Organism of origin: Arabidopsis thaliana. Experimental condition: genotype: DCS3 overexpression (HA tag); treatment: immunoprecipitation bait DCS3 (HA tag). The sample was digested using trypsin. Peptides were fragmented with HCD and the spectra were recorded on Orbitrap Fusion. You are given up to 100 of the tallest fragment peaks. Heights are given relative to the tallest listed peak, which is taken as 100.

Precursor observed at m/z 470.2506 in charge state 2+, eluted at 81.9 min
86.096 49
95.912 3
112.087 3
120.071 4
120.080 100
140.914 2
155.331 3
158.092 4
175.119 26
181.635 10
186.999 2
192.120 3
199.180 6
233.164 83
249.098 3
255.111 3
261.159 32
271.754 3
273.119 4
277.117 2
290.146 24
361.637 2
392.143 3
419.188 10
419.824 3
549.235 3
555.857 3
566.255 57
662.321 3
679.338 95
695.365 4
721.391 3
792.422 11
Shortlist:
  FLIFEDR	confident, 99%
Elemental formula: C45H66N10O12 | Monoisotopic mass: 938.4862 Da | Share of listed intensity explained: 90% | Bonds covered: 6 of 6 | Order not fixed by the main ion series: none
Annotation:
- 86.10: Imm-L/I
- 112.09: Imm-R-NH3
- 120.08: Imm-F
- 158.09: y(1)-NH3
- 175.12: y(1)
- 233.16: a(2)
- 261.16: b(2)
- 273.12: y(2)-NH3
- 277.12: int. FE
- 290.15: y(2)
- 392.14: int. FED
- 419.19: y(3)
- 549.24: y(4)-NH3
- 566.26: y(4)
- 679.34: y(5)
- 792.42: y(6)